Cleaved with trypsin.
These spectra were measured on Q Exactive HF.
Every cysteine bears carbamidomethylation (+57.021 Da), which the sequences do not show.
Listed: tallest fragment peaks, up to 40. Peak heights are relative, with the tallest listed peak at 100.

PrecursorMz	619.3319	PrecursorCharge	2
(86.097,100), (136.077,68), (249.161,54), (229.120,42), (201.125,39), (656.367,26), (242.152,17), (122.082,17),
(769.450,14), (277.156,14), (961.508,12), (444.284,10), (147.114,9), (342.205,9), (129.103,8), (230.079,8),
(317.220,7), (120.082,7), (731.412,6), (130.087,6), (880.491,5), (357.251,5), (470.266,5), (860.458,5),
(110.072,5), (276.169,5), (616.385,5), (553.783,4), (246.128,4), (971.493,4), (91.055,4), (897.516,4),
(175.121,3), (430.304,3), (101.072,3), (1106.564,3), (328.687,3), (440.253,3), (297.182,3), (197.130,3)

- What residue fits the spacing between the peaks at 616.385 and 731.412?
  Peak-to-peak difference 115.027; matches aspartate (D), residue mass 115.027.

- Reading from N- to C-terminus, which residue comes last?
  K, that is, lysine.

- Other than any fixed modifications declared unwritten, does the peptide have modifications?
  No, none to report.

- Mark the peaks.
  86.097 Imm-L/I
136.077 Imm-Y
249.161 a2
277.156 b2
961.508 y8
147.114 y1
129.103 y1-H2O
317.220 y3
731.412 y6
130.087 y1-NH3
860.458 y7
616.385 y5
553.783 y9-H2O++
430.304 y4
1106.564 y9-H2O

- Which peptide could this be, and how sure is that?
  {"IYTEDWIGLK": "99%"}
Likely also present: DLIQLPDSPLK, 2+, precursor 619.86. Ions: b2 229.120, b3 342.205, y3 357.251, y4 444.284, b4 470.266, y6 656.367, y7 769.450